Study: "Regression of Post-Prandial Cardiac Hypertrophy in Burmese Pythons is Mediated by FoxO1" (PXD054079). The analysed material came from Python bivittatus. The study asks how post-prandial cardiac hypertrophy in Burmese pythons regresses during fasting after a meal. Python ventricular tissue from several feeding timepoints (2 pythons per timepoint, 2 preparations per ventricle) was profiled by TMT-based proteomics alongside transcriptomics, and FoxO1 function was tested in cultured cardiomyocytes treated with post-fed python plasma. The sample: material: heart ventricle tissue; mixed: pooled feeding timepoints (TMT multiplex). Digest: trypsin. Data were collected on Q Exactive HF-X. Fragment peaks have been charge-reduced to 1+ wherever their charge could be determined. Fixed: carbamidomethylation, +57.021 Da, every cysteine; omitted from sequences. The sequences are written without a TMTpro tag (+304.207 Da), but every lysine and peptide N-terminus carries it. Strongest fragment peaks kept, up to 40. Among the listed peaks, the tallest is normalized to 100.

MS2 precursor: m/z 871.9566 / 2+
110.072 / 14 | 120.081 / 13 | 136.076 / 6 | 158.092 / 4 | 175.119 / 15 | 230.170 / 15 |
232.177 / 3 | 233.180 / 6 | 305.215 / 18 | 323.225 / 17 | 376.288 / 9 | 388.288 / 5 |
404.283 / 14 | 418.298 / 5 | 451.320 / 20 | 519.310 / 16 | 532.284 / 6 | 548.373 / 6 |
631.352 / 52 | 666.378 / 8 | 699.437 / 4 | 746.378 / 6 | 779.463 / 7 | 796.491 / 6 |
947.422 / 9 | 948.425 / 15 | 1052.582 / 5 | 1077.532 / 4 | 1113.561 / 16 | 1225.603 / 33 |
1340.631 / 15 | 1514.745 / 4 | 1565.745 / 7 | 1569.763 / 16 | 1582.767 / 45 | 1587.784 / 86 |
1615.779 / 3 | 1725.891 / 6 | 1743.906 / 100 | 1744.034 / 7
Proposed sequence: VDFLW(+31.99)DVGSGVGR
Estimated probability: 0.90
Other contenders: n/a
Theoretical neutral mass: 1741.8960 Da | Share of listed intensity explained: 28% | Cleavages seen: 8 of 12 | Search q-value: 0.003 | From protein: Laminin subunit alpha-2 (LAMA2, A0A9F5ICV6) | Observed mass: 1741.899 Da
Fragment assignments: imm. F at 120.081 | y1-NH3 at 158.092 | y1 at 175.119 | cleaved tag at 305.215 | a1 at 376.288 | b1 at 404.283 | b2 at 519.310 | y6 at 532.284 | y7 at 631.352 | b3 at 666.378 | y8 at 746.378 | b4 at 779.463 | y9-NH3 at 947.422 | y10 at 1077.532